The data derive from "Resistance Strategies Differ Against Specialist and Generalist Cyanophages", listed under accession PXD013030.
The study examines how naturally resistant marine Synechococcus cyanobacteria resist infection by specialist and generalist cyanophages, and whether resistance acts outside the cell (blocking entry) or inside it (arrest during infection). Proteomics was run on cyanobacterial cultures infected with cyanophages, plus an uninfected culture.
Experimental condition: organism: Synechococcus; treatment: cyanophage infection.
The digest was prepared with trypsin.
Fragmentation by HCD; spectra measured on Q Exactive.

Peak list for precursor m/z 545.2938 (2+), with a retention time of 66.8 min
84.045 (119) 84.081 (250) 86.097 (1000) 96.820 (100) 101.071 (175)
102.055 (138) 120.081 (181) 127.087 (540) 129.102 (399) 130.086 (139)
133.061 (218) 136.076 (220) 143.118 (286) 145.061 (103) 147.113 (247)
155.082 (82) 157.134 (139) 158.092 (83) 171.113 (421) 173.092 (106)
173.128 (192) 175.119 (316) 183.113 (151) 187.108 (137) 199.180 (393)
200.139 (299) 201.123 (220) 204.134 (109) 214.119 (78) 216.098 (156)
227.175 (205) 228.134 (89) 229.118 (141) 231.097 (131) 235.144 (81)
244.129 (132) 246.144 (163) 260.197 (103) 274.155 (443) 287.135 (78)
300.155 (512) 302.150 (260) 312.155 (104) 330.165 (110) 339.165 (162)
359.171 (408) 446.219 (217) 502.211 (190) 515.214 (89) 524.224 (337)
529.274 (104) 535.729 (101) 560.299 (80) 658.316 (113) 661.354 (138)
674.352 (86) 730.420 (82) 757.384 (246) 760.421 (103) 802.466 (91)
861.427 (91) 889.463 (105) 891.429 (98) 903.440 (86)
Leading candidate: VTEVTD(cam)QLK
Est. probability: 75%
Other contenders: none of these - 25%
Measured neutral mass: 1088.573 Da
What each peak is: 84.05 = E-H2O immonium, 84.08 = K-NH3 immonium, 86.10 = L/I immonium, 101.07 = Q immonium, 102.06 = E immonium, 129.10 = y1-H2O+, 130.09 = y1-NH3+, 147.11 = y1+, 173.13 = a2+, 183.11 = b2-H2O+, 201.12 = b2+, 260.20 = y2+, 312.16 = b3-H2O+, 330.17 = b3+, 502.21 = int. EVTD(cam), 560.30 = y4+, 661.35 = y5+, 760.42 = y6+, 889.46 = y7+